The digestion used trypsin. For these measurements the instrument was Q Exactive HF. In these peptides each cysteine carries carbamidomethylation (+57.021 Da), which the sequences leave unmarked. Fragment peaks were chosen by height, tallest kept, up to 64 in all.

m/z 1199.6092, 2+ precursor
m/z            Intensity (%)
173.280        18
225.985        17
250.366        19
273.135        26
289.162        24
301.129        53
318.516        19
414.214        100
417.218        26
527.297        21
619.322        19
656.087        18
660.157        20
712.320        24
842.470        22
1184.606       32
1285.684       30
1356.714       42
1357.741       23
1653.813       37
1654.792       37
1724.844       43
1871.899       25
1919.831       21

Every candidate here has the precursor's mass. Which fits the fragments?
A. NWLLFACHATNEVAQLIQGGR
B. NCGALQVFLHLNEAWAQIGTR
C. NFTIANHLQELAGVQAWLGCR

NWLLFACHATNEVAQLIQGGR (A).

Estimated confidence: 99%
Peak labels: 273.14 = a2; 289.16 = y3; 301.13 = b2; 414.21 = b3; 417.22 = y4; 527.30 = b4; 1285.68 = y12; 1356.71 = y13; 1653.81 = y15; 1724.84 = y16; 1871.90 = y17